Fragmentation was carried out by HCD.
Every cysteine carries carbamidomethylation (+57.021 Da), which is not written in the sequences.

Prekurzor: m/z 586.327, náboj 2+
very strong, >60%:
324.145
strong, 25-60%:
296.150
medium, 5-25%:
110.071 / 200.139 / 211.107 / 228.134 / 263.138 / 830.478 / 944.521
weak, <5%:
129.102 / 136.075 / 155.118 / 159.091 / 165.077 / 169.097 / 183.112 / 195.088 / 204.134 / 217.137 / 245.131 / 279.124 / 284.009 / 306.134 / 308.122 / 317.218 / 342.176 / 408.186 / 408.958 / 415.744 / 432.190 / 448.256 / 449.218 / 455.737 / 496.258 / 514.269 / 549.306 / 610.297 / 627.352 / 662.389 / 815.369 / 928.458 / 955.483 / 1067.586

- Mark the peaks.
  129.102	y1-H2O
200.139	a2
204.134	y2
211.107	b2-NH3
228.134	b2
317.218	y3
342.176	b3
415.744	y8++
448.256	y4
514.269	int. PALTM
549.306	y5
627.352	int. PALTMI
662.389	y6
830.478	y8
944.521	y9

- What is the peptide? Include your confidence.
  NLNPALTMIGK, confident, 99%

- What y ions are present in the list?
  y2, y3, y4, y5, y6, y8 and y9.

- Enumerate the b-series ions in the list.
  b2 and b3.

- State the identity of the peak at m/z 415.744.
  The ion y8++ accounts for m/z 415.744: the last 8 residues (PALTMIGK), charge 2+.